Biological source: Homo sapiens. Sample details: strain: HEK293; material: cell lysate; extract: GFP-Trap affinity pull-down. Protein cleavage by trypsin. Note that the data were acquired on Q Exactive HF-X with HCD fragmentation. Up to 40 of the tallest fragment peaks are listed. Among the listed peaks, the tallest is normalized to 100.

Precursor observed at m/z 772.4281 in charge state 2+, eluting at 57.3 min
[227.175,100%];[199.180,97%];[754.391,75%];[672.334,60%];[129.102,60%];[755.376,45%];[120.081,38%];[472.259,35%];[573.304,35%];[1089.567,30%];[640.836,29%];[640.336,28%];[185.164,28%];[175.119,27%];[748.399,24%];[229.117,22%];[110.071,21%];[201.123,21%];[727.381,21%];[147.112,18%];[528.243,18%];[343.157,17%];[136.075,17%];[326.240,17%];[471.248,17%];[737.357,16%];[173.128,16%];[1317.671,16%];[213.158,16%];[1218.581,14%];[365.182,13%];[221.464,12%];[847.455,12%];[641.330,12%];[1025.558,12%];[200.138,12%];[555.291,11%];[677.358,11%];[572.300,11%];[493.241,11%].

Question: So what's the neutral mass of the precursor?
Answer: 1542.842 Da, the result of (m/z minus 1.00728) times 2.

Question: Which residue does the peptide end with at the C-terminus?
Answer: That is lysine (K).

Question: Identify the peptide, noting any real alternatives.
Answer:
1. IIVEGGGAVAALQAM[Oxidation]K (99%)

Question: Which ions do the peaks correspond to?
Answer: 129.102 -> y1-H2O, 147.112 -> y1, 199.180 -> a2, 227.175 -> b2, 326.240 -> b3, 343.157 -> internal-VEGG, 365.182 -> y3, 493.241 -> y4, 677.358 -> y6, 748.399 -> y7, 847.455 -> y8, 1089.567 -> y12, 1317.671 -> y14

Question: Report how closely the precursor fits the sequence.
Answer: By calculation the m/z is 772.4293, which means an error of -1.5 ppm.

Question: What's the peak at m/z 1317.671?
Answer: Peak at m/z 1317.671, assigned y14: the last 14 residues (VEGGGAVAALQAMK), charge 1+.

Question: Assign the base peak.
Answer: m/z 227.175 is assigned as b2, that is, the first 2 residues (II), charge 1+.

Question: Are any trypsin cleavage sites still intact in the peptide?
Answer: No.